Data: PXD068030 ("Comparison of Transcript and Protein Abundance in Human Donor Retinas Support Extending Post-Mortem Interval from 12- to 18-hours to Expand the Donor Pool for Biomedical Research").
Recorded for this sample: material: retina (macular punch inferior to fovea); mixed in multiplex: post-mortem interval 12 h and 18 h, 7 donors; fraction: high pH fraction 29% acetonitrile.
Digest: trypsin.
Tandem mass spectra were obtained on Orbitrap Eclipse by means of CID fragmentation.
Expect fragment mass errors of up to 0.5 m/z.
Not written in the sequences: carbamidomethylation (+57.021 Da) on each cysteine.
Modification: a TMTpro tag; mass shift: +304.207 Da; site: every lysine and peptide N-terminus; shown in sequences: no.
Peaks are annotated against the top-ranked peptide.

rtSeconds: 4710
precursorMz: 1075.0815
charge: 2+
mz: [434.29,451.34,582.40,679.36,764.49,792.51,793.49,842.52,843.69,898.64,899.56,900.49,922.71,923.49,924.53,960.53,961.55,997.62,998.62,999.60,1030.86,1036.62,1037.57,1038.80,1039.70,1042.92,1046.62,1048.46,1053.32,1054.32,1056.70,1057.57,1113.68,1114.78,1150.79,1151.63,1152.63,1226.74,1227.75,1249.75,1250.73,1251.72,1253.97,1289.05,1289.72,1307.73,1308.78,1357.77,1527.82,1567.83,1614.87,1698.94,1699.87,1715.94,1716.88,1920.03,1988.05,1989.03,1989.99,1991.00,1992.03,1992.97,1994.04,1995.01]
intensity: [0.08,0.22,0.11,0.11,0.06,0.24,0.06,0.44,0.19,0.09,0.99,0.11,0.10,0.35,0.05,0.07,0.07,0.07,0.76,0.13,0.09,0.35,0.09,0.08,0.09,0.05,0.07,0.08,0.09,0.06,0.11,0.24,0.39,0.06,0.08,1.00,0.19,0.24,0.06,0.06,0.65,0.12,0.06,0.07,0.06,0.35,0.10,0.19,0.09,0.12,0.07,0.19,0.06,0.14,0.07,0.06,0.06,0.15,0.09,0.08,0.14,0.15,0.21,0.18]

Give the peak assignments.
451.34 = y1, 582.40 = y2, 842.52 = y4, 899.56 = y5, 998.62 = y6, 1113.68 = y7, 1226.74 = y8, 1357.77 = y9, 1527.82 = y11, 1614.87 = y12, 1715.94 = y13, 434.29 = b1, 679.36 = b4, 792.51 = b5, 923.49 = b6, 1036.62 = b7, 1151.63 = b8, 1250.73 = b9, 1307.73 = b10, 1567.83 = b12, 1289.72 = b10-H2O, 1698.94 = b13 or y13-NH3, 793.49 = b5 iso1, 843.69 = y4 iso1, 900.49 = y5 iso1, 924.53 = b6 iso1, 999.60 = y6 iso1, 1037.57 = b7 iso1, 1114.78 = y7 iso1, 1152.63 = b8 iso1, 1227.75 = y8 iso1, 1251.72 = b9 iso1, 1308.78 = b10 iso1, 1716.88 = y13 iso1

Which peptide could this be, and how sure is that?
ETSGLMLDVGPYMK, 99%

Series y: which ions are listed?
y1, y2, y4, y5, y6, y7, y8, y9, y11, y12 and y13.

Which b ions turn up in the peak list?
b1, b4, b5, b6, b7, b8, b9, b10 and b12.

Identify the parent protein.
Phospholysine phosphohistidine inorganic pyrophosphate phosphatase (LHPP, Q9H008), residues 161 to 174.